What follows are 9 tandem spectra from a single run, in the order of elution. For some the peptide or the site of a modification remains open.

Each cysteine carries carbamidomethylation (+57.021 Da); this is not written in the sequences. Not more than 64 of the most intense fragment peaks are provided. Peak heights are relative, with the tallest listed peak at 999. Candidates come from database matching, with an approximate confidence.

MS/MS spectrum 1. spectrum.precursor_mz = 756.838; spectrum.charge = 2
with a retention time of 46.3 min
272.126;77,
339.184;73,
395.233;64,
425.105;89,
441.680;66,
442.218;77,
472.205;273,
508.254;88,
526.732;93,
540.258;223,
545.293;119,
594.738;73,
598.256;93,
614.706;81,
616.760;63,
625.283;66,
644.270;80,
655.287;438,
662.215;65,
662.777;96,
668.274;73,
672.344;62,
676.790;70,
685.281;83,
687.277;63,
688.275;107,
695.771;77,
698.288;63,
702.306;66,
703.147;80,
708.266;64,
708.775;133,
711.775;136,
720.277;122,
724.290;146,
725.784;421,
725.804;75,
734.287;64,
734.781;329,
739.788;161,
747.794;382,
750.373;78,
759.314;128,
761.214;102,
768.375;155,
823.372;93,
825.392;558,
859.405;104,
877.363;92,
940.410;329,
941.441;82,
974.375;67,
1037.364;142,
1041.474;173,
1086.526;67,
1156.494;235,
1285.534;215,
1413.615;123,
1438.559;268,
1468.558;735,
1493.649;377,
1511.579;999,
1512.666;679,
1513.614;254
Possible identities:
  VGAEDTDGIDMAYR - 99%
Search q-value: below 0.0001
Assignments: 472.21 b5, 540.26 y4, 655.29 y5, 688.28 b7, 698.29 y13-H2O^2, 750.37 y6-H2O, 768.38 y6, 825.39 y7, 940.41 y8, 1041.47 y9, 1156.49 y10, 1285.53 y11, 1413.62 y13, 1512.67 precursor

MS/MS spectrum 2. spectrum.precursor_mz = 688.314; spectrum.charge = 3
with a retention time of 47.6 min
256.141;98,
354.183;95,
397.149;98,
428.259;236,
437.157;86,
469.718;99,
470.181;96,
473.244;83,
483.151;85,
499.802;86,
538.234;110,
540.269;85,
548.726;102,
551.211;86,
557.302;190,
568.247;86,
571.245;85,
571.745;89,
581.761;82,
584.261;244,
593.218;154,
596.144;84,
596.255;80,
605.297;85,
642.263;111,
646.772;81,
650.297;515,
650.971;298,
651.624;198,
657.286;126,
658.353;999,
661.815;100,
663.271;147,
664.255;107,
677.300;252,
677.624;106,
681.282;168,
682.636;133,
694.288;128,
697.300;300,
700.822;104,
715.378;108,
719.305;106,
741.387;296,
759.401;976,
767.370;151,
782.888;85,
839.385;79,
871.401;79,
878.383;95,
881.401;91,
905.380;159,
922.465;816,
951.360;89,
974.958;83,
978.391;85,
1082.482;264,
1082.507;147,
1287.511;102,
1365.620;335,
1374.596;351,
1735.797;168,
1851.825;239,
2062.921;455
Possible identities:
  NPDGDKAPWCYTTEPGVR - 99%
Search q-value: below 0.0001
Protein: Plasminogen (plg, A0A8C9ZS97)
Assignments: 428.26 y4, 540.27 y5-NH3, 557.30 y5, 571.25 b10^2, 571.75 b10^2 iso1, 650.30 y17^3, 658.35 y6, 681.28 b7-NH3, 682.64 precursor-NH3^3, 694.29 b12-H2O^2, 741.39 y7-H2O, 759.40 y7, 782.89 y13^2, 922.47 y8, 974.96 y17^2, 1082.48 y9, 1287.51 b11-NH3, 1365.62 y11, 1851.83 y16, 2062.92 precursor

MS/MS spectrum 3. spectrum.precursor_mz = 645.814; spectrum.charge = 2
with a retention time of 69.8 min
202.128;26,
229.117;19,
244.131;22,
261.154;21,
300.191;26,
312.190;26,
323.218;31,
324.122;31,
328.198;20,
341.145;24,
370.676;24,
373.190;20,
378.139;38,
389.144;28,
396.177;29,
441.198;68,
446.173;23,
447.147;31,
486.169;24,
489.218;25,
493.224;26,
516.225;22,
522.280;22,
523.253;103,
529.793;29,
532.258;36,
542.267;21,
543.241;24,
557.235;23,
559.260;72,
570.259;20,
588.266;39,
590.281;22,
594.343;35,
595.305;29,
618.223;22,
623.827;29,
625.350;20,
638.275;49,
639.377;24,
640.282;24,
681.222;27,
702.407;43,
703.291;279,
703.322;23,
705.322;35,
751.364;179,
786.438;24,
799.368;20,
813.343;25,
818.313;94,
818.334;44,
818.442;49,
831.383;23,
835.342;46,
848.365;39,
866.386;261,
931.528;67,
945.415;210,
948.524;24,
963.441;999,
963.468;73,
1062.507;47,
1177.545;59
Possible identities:
  LDVPDLDFDNK - 99%
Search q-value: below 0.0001
Protein: Fibronectin (fn1b, A0A8C9ZX75)
Assignments: 229.12 b2, 244.13 y2-NH3, 261.15 y2, 300.19 a3, 441.20 int. PDLD, 523.25 y4, 588.27 int. PDLDF, 638.28 y5, 703.29 int. PDLDFD, 751.36 y6, 866.39 y7, 963.44 y8, 1062.51 y9, 1177.55 y10

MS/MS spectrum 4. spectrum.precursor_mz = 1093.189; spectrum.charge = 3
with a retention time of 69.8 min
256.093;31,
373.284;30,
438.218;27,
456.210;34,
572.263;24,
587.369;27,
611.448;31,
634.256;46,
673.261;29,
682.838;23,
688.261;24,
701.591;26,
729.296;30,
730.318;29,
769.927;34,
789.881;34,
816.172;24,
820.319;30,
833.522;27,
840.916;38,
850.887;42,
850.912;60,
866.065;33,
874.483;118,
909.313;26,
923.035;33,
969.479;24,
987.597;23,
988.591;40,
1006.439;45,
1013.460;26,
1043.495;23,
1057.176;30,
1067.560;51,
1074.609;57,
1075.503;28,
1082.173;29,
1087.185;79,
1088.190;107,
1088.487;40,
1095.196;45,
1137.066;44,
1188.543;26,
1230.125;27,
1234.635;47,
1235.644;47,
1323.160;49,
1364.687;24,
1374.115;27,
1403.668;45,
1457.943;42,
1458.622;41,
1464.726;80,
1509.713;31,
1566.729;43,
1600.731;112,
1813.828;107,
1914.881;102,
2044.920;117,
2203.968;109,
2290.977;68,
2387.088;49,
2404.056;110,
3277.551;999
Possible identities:
  ADSVTCGEGKPQEQLVNTECSLEGTVDILK - 90%
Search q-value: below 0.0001
Protein: L-rhamnose-binding lectin SML-like (LOC116040852, A0A8C9X4B0)
Assignments: 256.09 b3-H2O, 373.28 y3, 456.21 b5-H2O, 587.37 y5, 634.26 b6, 673.26 b7-H2O, 789.88 y14^2, 820.32 b8, 874.48 y8, 1013.46 b19-H2O^2, 1074.61 y10, 1087.19 precursor-H2O^3, 1137.07 y20^2, 1234.64 y11, 1235.64 y11 iso1, 1464.73 y13, 1509.71 b28^2, 1600.73 b15, 1813.83 b17, 1914.88 b18, 2203.97 b20, 2290.98 b21, 2387.09 b22-NH3, 2404.06 b22, 3277.55 precursor

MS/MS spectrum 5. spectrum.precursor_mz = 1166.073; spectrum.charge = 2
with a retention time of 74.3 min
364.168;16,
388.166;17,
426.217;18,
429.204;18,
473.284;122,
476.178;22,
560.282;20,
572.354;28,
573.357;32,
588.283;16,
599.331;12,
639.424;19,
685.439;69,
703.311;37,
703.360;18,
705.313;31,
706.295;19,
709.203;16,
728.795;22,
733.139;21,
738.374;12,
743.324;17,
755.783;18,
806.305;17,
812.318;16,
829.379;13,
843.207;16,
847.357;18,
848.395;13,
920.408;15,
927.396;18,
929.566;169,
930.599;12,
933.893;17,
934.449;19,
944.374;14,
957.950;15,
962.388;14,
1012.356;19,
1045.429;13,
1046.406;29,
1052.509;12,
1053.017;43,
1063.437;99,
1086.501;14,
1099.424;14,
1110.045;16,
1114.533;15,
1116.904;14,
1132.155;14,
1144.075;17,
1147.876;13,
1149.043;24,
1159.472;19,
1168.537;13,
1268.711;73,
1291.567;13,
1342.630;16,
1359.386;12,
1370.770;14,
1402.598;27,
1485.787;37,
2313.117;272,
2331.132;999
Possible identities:
  NLCSLDGSDTPNQPFLVAQVR - 99%
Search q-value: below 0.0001
Protein: Inhibin subunit beta C (LOC116051375, A0A8D0A7X3)
Assignments: 388.17 b3, 473.28 y4, 572.35 y5, 588.28 b5, 685.44 y6, 703.31 b6, 847.36 b8, 929.57 y8, 944.37 b9-H2O, 962.39 b9, 1045.43 b10-H2O, 1046.41 b10-NH3, 1052.51 y19^2, 1063.44 b10, 1268.71 y11, 1402.60 b13, 2331.13 precursor

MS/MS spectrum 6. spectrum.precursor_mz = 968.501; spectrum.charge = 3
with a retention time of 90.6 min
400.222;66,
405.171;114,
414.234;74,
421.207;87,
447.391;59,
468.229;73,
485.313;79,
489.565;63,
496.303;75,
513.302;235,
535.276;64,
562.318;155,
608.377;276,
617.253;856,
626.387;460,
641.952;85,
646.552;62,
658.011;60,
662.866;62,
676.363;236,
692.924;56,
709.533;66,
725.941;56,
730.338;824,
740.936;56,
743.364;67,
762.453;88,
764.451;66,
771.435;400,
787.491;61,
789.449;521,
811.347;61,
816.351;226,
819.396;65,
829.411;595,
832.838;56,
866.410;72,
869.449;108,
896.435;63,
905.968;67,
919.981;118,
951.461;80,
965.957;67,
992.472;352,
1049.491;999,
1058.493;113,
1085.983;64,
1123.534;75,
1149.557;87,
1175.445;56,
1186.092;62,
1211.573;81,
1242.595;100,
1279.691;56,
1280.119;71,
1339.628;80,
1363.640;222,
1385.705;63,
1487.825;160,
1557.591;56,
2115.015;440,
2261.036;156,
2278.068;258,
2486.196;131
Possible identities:
  VQTALLYPTYQYVNTVGYVLPDDDR - 90%
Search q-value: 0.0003
Protein: Matrix metallopeptidase 30 (mmp30, A0A8C9YZN0)
Assignments: 400.22 b4, 405.17 y3, 414.23 int. QTAL, 421.21 int. TVGY, 513.30 b5, 608.38 b6-H2O, 617.25 y5, 626.39 b6, 730.34 y6, 771.44 b7-H2O, 789.45 b7, 829.41 y7, 992.47 y8, 1049.49 y9, 1363.64 y12, 2115.02 y18, 2261.04 y19-NH3, 2278.07 y19, 2486.20 y21-H2O

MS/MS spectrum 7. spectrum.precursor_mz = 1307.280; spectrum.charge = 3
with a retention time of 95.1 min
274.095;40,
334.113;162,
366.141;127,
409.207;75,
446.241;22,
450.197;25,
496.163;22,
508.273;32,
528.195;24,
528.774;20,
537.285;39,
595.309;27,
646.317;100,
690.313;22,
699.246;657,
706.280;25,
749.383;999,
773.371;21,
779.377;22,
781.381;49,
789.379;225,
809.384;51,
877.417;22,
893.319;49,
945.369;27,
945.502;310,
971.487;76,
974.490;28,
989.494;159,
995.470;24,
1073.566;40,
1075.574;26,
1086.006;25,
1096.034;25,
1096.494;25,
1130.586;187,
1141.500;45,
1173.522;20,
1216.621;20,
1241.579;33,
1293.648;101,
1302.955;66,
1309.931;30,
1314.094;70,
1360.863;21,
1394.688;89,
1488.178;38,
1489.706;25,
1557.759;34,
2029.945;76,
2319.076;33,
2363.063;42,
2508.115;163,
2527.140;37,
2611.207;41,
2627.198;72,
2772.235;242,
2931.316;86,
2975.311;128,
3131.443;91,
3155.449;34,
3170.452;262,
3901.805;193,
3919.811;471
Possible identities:
  LNAFDEVSINQEEIEAEVCATYTYGQPVPGSVDFK - 90%
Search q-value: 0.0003
Assignments: 409.21 y3, 446.24 b4, 450.20 int. TYGQ, 508.27 y4, 528.77 y10-NH3^2, 537.29 y10^2, 595.31 y5, 690.31 b6, 749.38 y7, 779.38 y14^2, 789.38 b7, 945.50 y9, 971.49 b9-H2O, 989.49 b9, 1073.57 y10, 1086.01 y20-H2O^2, 1130.59 y11, 1293.65 y12, 1394.69 y13, 1557.76 y14, 2363.06 b21, 2508.12 b22-H2O, 2627.20 b23, 2772.24 b24-H2O, 2931.32 y26, 2975.31 b26, 3131.44 y28, 3919.81 precursor

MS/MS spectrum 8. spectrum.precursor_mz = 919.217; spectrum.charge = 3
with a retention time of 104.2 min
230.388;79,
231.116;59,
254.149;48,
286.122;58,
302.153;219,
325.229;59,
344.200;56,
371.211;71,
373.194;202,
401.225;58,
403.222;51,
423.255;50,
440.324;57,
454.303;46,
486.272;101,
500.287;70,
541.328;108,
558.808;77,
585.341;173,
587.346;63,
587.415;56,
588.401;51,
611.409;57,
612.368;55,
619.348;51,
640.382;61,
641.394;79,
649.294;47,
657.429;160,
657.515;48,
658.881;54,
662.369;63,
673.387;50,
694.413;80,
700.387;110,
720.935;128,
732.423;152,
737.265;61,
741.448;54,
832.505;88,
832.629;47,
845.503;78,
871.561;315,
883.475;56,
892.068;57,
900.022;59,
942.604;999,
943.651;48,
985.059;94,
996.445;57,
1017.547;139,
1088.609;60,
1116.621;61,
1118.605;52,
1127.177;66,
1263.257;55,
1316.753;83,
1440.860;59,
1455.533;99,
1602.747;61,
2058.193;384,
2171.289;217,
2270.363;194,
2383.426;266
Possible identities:
  MVAAIVLFETKLPMGLVTALANVLLK - 90%
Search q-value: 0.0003
Protein: Vitellogenin-2-like (LOC116055327, A0A8D0B0Y1)
Assignments: 231.12 b2, 286.12 int. PMG, 302.15 b3, 373.19 b4, 486.27 b5, 585.34 b6, 657.43 y6, 658.88 b12^2, 832.51 y16-NH3^2, 845.50 b8, 942.60 y9, 985.06 b19-NH3^2, 1127.18 y21-NH3^2, 1263.26 y24^2, 1316.75 b12, 2058.19 y19, 2171.29 y20, 2270.36 y21, 2383.43 y22

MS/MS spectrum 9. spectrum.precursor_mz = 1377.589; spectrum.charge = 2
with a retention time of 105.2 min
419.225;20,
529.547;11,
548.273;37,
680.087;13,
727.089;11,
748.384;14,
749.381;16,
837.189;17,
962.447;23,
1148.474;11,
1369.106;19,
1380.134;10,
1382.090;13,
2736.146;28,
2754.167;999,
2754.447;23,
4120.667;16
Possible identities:
  ELFAADSEVQYECEDGYTVEGGGTK - 60%
Assignments: 419.23 y5, 548.27 y6, 748.38 y8, 962.45 b9, 2754.17 precursor

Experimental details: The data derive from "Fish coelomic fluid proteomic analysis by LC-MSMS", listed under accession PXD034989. Proteolytic enzyme: trypsin. Analysis was carried out on timsTOF Pro.